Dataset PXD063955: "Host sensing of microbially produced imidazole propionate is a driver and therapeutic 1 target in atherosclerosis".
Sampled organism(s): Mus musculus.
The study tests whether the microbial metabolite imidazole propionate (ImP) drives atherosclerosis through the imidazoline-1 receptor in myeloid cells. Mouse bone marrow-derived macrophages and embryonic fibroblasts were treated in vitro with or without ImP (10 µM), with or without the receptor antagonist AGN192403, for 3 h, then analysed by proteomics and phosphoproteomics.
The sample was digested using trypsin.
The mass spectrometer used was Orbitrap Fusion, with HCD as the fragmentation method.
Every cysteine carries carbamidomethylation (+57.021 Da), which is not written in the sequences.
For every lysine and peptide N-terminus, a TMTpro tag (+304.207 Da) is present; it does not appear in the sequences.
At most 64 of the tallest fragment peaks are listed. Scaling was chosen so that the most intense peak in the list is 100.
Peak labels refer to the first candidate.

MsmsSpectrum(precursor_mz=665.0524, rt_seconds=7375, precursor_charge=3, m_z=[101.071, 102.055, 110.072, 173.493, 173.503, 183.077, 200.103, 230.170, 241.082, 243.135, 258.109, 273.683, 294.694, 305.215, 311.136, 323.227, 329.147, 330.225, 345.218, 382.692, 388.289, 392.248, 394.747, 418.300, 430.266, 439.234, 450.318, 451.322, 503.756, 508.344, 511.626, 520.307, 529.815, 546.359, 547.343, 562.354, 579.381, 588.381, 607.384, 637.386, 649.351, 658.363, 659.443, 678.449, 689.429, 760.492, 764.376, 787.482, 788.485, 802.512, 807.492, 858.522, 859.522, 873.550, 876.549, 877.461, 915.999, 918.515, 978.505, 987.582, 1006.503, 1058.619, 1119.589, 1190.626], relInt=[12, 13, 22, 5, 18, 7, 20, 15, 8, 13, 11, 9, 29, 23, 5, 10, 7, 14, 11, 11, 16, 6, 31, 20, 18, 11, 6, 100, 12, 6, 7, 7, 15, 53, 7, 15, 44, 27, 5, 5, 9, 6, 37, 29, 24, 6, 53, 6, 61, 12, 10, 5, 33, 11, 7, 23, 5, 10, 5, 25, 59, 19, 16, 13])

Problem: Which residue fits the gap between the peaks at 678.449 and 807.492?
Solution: Gap: 129.043 | Match: glutamate (E) | Residue mass: 129.043

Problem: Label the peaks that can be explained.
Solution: 101.071 Imm-Q, 102.055 Imm-E, 305.215 tag ion, 311.136 int. EAQ-H2O, 329.147 int. EAQ, 418.300 b1, 451.322 y1, 546.359 b2, 562.354 y2-NH3, 579.381 y2, 659.443 b3, 678.449 y3, 760.492 a4, 788.485 b4, 807.492 y4, 859.522 b5, 987.582 b6, 1058.619 b7

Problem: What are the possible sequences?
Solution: LQLEAQAQEVQK (probable, 90%)

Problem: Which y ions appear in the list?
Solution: y1, y2, y3 and y4.

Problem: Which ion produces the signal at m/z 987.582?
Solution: m/z 987.582 corresponds to b6, i.e. the first 6 residues (LQLEAQ), charge 1+.

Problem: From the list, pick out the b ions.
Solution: b1, b2, b3, b4, b5, b6 and b7.

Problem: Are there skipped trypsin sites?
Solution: Zero missed sites.